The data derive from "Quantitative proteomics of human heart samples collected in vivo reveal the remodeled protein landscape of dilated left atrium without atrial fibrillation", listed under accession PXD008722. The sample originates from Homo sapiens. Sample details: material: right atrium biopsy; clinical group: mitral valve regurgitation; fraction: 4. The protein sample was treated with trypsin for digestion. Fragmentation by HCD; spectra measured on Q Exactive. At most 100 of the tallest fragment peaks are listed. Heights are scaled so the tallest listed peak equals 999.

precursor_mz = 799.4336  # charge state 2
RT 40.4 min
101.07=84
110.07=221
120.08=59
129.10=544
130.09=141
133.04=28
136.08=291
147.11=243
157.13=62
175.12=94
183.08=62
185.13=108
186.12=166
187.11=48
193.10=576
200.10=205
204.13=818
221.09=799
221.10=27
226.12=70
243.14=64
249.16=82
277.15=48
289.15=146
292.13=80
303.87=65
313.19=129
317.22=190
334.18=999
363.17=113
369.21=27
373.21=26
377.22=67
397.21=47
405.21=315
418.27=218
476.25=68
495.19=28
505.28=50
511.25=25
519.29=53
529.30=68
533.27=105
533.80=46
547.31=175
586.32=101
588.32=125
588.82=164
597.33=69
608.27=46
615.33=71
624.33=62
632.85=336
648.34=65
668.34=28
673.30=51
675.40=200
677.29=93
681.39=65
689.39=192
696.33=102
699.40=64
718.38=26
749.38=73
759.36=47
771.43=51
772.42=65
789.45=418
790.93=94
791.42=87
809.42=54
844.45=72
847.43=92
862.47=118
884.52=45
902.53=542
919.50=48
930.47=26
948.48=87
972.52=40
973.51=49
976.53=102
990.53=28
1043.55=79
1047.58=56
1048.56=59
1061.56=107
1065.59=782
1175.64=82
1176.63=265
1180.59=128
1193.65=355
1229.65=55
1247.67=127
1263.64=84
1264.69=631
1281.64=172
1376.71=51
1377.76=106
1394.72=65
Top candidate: GYIAQYLNKETIGK (confidence 99%)
Mods: none
Intensity explained: 81%
Cleavages seen: 12 of 13
Organism: Homo sapiens
Neutral mass: 1596.853 Da
Order not shown by the fragments: G1-Y2
Matched peaks: b3+ (334.18), y2+ (204.13), b2+ (221.09), y9+ (1065.59), y11+ (1264.69), a2+ (193.10), y1-H2O+ (129.10), y8+ (902.53), y7+ (789.45), y10+ (1193.65), y11++ (632.85), b4+ (405.21), imm Y (136.08), y10-NH3+ (1176.63), y1+ (147.11), y4+ (418.27), int. AQ (200.10), y6+ (675.40), y12++ (689.39), y3+ (317.22), y5+ (547.31), b11+ (1281.64), y2-H2O+ (186.12), y10-NH3++ (588.82), y1-NH3+ (130.09), int. IAQ (313.19), b10+ (1180.59), y11-NH3+ (1247.67), y10-H2O++ (588.32), int. AQY (363.17), int. IA (185.13), b5+ (533.27), b6+ (696.33), b11-H2O+ (1263.64), imm Q (101.07), int. YI-CO (249.16), y10-H2O+ (1175.64), int. QY (292.13), y10++ (597.33), int. YIAQ (476.25), y5-H2O+ (529.30), a4+ (377.22), b12+ (1394.72), y7-NH3+ (772.42), int. NK (243.14), int. IA-CO (157.13), y11-NH3++ (624.33), y9-NH3+ (1048.56), y9-H2O+ (1047.58), b7+ (809.42), int. YLNK (519.29), y7-H2O+ (771.43), b12-H2O+ (1376.71), a5+ (505.28), int. YI (277.15), y2-NH3+ (187.11), y8-H2O+ (884.52), a6+ (668.34)